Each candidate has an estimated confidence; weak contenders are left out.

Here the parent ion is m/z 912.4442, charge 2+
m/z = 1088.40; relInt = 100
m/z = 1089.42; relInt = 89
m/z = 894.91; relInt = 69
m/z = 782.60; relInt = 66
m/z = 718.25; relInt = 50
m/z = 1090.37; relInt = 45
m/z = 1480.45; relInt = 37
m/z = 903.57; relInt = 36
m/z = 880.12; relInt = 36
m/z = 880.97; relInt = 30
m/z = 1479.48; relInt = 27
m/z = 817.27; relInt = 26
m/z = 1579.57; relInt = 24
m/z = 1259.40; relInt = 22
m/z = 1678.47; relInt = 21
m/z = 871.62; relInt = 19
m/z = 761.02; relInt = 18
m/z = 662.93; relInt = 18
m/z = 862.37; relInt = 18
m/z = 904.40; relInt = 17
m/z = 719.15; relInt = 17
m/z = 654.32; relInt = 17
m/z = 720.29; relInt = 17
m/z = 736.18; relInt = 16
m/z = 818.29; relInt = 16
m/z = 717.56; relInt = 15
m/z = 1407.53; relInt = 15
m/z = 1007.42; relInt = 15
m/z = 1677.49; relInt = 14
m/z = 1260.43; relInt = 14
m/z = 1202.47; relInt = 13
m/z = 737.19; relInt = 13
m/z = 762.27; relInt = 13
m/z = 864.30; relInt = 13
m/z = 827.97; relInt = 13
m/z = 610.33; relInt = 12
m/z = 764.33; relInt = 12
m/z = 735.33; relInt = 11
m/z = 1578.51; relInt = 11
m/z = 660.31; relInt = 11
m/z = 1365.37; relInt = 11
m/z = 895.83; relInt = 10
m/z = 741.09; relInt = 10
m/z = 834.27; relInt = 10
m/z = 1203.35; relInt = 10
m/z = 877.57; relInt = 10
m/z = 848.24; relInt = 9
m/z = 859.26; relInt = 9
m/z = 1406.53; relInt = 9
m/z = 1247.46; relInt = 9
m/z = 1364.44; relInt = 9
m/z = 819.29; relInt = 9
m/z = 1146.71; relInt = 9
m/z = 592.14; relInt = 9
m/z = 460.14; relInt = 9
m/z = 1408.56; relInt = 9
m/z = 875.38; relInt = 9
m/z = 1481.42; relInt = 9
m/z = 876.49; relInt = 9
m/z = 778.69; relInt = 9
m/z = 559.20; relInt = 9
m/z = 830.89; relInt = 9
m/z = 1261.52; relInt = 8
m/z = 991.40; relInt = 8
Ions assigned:
m/z 559.20: y6
m/z 660.31: y7 +T
m/z 862.37: y9 +TT
m/z 991.40: y10 +E
m/z 1088.40: y11 +P
m/z 1407.53: y14 +FGN[+0.9840]
m/z 736.18: b7
m/z 1677.49: b17
m/z 718.25: b7-18
m/z 1247.46: b12-18
m/z 903.57: precursor-18^2+
m/z 1408.56: y14 isotope
Assignment: IGVM[+15.9949]FGN[+0.9840]PETTTGGNALK 80%

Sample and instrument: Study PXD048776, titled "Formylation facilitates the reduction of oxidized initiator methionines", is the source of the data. Sample origin: Escherichia coli. Sample conditions: method: C18 nanoLC, Orbitrap Fusion Lumos, positive mode, DDA CID. Proteins were subjected to digestion with trypsin. The technique used to fragment the peptides was CID. Fragment masses are of low resolution, good to about 0.5 m/z.